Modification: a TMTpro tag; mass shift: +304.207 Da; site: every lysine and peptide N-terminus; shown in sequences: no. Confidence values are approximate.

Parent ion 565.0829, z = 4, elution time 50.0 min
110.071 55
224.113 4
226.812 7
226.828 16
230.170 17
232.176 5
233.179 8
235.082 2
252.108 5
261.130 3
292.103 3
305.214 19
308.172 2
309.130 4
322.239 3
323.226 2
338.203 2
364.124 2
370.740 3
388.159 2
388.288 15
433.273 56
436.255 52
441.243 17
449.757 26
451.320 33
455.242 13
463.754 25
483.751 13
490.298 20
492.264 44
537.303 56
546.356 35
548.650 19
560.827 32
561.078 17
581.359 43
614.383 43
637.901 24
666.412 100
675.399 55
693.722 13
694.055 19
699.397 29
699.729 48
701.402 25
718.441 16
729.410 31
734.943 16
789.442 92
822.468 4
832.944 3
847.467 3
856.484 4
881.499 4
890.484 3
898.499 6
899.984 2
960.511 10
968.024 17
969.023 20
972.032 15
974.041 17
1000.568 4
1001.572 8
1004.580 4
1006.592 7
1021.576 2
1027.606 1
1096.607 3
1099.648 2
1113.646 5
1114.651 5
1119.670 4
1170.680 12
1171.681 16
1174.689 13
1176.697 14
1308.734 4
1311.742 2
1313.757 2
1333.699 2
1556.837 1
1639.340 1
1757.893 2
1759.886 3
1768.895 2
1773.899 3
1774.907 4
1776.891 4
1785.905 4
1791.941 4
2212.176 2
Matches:
* QLENHGLKDYK: 99%
PTMs: only the fixed ones | Molecular formula: C83[13C]21H168N20[15N]6O28 | Theoretical neutral mass: 2256.3048 Da | Mass error: -1.0 ppm | Explained intensity: 58% | Species: Bdellovibrio bacteriovorus | Precursor neutral mass: 2256.302 Da | Residues the ladder does not order: none
Fragment matches: 666.41 is y6(2+), 789.44 is b4, 433.27 is b1, 675.40 is b3, 110.07 is H immonium, 492.26 is b6(2+), 581.36 is y4(2+), 614.38 is y2, 546.36 is b2, 451.32 is y1, 560.83 is prec-NH3(4+), 729.41 is y3, 463.75 is b5(2+), 637.90 is y5(2+), 490.30 is y7(3+), 305.21 is cleaved tag, 548.65 is b9(3+), 561.08 is prec-NH3(4+) 13C, 718.44 is internal GLKD, 734.94 is y7(2+), 455.24 is b5-NH3(2+), 483.75 is b6-NH3(2+), 252.11 is internal NH, 856.48 is y9(2+), 822.47 is b9(2+), 309.13 is internal NHG, 224.11 is internal NH-CO, 1096.61 is b7, 308.17 is internal HGL

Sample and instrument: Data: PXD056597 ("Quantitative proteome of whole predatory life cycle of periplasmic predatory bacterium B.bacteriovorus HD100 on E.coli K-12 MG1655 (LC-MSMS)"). The sample material stems from Bdellovibrio bacteriovorus HD100. Conditions of this sample: strain: HD100 and K-12 MG1655; material: cell pellet; genotype: wild type; medium: Ca/HEPES buffer. Digestion protease: trypsin. Acquired on Orbitrap Fusion Lumos.